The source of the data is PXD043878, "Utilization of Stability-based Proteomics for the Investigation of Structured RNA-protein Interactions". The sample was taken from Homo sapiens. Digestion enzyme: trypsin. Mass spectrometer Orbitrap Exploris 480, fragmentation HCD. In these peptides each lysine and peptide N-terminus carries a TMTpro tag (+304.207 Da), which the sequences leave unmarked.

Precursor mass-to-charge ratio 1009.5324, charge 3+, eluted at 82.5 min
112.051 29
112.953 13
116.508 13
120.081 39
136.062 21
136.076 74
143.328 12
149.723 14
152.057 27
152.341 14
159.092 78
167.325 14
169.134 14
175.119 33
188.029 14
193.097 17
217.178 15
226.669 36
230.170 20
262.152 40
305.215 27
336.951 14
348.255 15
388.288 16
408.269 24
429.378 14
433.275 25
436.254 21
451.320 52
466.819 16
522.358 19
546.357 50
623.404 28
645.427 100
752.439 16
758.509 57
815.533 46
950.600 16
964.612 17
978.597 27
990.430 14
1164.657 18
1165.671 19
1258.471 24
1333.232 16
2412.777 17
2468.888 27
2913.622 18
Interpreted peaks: 451.320 (y1), 522.358 (y2), 623.404 (y3), 433.275 (b2), 546.357 (b3), 645.427 (b4), 758.509 (b5), 815.533 (b6), 978.597 (b7), 1164.657 (b9), 950.600 (a7), 120.081 (imm F), 136.076 (imm Y), 159.092 (imm W), 305.215 (cleaved tag)
Best match: GALVLGYEGWLAGYQMNFETAK - high
PTMs: only the fixed ones
Formula: C128[13C]14H214N28[15N]4O38S
Error: -3.8 ppm
Intensity explained: 51%
Protein: Non-selective voltage-gated ion channel VDAC1 (VDAC1, P21796)
Position in protein: 140-161
Taxon: Homo sapiens
Observed mass: 3025.575 Da